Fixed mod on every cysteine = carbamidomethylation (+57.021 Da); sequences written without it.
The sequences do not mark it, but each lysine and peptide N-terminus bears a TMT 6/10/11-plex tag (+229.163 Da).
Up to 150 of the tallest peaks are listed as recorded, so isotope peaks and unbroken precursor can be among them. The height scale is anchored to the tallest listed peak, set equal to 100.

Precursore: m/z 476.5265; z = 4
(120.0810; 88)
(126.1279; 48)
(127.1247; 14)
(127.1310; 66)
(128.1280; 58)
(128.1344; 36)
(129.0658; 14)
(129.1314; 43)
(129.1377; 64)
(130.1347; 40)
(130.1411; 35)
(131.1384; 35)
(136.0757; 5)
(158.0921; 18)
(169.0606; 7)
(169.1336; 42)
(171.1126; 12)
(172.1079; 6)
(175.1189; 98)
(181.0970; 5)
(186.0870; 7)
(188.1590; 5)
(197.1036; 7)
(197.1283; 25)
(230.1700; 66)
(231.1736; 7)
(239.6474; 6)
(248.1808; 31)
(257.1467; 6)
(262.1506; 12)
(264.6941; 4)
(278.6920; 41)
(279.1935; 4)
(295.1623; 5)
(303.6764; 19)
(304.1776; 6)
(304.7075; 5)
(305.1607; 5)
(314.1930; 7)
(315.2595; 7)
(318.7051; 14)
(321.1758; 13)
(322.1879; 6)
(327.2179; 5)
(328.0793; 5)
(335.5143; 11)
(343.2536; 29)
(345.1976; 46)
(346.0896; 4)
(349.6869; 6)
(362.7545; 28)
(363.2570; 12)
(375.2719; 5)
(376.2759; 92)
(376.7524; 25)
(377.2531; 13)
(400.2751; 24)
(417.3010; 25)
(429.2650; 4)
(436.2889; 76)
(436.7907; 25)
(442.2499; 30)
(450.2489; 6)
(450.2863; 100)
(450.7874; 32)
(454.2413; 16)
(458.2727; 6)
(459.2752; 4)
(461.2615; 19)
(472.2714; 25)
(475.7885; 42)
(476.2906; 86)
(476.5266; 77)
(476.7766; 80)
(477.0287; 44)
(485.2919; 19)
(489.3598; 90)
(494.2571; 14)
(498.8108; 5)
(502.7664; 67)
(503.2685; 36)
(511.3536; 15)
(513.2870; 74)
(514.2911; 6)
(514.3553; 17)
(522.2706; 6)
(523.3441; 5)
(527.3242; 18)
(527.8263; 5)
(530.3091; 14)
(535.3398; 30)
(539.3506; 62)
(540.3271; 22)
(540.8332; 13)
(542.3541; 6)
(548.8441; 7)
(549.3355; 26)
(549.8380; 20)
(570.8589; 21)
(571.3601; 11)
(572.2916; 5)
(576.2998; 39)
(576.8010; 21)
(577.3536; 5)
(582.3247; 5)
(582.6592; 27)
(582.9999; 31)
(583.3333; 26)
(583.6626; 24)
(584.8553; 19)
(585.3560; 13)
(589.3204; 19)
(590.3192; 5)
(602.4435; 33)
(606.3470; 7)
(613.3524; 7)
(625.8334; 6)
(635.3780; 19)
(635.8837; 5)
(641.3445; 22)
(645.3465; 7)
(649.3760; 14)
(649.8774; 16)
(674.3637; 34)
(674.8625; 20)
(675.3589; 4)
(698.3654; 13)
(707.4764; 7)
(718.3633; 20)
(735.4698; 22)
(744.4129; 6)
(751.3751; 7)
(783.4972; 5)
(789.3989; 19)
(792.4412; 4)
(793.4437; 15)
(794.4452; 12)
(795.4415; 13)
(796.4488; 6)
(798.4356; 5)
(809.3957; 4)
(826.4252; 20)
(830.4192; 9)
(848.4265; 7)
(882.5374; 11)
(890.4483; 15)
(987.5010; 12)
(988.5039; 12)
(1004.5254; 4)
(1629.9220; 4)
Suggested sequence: LGRPVFPTAEQFRR, 0.99
Mods: only the fixed ones | Mass error: -1.2 ppm | Bond coverage: 12 of 13 | Protein match: Alpha-L-iduronidase (IDUA, P35475) | Taxon: Homo sapiens | Measured neutral mass: 1902.077 Da
Fragment ions: 120.0810 [imm(F)], 126.1279 [tag reporter], 127.1247 [tag reporter], 127.1310 [tag reporter], 128.1280 [tag reporter], 128.1344 [tag reporter], 129.1314 [tag reporter], 129.1377 [tag reporter], 130.1347 [tag reporter], 130.1411 [tag reporter], 131.1384 [tag reporter], 158.0921 [y_1-17], 169.1336 [internal PV-28], 175.1189 [y_1], 197.1283 [internal PV], 230.1700 [tag ion], 231.1736 [tag ion 13C], 239.6474 [y_3^2], 278.6920 [b_3^2], 279.1935 [b_3^2 13C], 295.1623 [y_4-17^2], 303.6764 [y_4^2], 304.1776 [internal FR], 314.1930 [y_2-17], 315.2595 [a_1], 318.7051 [b_4-17^2], 327.2179 [b_4^2], 335.5143 [y_8^3], 343.2536 [b_1], 376.7524 [b_5^2], 377.2531 [b_5^2 13C], 400.2751 [b_2], 450.2863 [b_6^2], 450.7874 [b_6^2 13C], 454.2413 [y_7^2], 461.2615 [y_3-17], 472.2714 [p-17^4], 476.5266 [p^4], 476.7766 [p^4 13C], 477.0287 [p^4 13C2], 494.2571 [y_8-17^2], 498.8108 [b_7^2], 502.7664 [y_8^2], 503.2685 [y_8^2 13C], 539.3506 [b_3-17], 540.3271 [b_8-18^2], 540.8332 [b_8-18^2 13C], 549.3355 [b_8^2], 549.8380 [b_8^2 13C], 576.2998 [y_9^2], 576.8010 [y_9^2 13C], 584.8553 [b_9^2], 585.3560 [b_9^2 13C], 589.3204 [y_4-17], 590.3192 [y_4-17 13C], 606.3470 [y_4], 625.8334 [y_10^2], 649.3760 [b_10^2], 649.8774 [b_10^2 13C], 674.3637 [y_11^2], 674.8625 [y_11^2 13C], 675.3589 [y_11^2 13C2], 718.3633 [y_5-17], 735.4698 [b_5-17], 789.3989 [y_6-17], 882.5374 [b_6-17], 890.4483 [y_7-17], 987.5010 [y_8-17], 988.5039 [y_8-17 13C], 1004.5254 [y_8]

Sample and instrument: Sampled organism(s): Homo sapiens. Experimental condition: material: lung tissue; clinical group: never-smoker lung adenocarcinoma without EGFR or ALK alteration; extract: tryptic peptides, high-pH reversed-phase fraction, global proteome; fraction: 18. The peptides result from digestion with trypsin. Spectra from Q Exactive, fragmentation method HCD.